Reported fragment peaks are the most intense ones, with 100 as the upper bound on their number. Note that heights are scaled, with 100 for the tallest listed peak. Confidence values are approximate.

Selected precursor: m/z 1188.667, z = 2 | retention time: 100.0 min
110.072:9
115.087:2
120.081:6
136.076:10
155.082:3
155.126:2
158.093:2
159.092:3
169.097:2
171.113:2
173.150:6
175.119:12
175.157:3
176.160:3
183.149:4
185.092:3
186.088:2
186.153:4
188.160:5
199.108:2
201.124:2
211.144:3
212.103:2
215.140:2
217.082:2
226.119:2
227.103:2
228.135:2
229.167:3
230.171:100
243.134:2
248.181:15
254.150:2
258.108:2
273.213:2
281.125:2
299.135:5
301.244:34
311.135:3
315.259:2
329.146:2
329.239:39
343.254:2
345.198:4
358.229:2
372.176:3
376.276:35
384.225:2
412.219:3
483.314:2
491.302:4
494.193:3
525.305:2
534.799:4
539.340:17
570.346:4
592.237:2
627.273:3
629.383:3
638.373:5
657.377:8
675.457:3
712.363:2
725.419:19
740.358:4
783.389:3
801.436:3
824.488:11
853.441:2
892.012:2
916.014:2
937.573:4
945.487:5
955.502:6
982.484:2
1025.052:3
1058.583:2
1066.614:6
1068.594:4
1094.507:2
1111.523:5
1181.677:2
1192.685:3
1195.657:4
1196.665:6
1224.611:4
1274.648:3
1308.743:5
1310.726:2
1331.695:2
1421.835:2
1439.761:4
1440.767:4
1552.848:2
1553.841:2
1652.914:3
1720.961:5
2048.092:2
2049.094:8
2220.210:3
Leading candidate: (+229.16)-VPGSSPSNILEEIVWYK(+229.16)
Confidence in the match: 99%
Modified residues: a TMT 6/10/11-plex tag on the N-terminus and a TMT 6/10/11-plex tag on K17 | Elemental formula: C105[13C]8H176N22[15N]2O31 | Backbone bonds with an ion: 13 of 16 | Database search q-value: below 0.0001 | Protein match: Indole-3-glycerol phosphate synthase (trpC, Q8KPR4) | Location: 23-39 | Protein's organism: Synechococcus elongatus
Ion assignments: tag ion (230.171), b1 (329.239), y1 (376.276), a1 (301.244), y3 (725.419), y2 (539.340), y4 (824.488), imm Y (136.076), b5 (657.377), y6 (1066.614), b8 (955.502), y7 iso1 (1196.665), y8 (1308.743), int(PSN) (299.135), b4 (570.346), b12 iso1 (1440.767), b9 (1068.594), y7 (1195.657), y5 (937.573), b12 (1439.761), imm W (159.092), int(PSNI) (412.219), a5 (629.383), int(LEE) (372.176), y16 (2048.092), b11 (1310.726), b13 iso1 (1553.841), int(PSN-H2O) (281.125), b10 (1181.677), b13 (1552.848), b3 (483.314), int(PGSS) (329.146), int(PSNIL) (525.305), y9 (1421.835)

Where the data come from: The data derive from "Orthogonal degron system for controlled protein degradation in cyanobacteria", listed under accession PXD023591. This sample is of Synechococcus elongatus PCC 7942 = FACHB-805 origin. Cleavage enzyme: trypsin.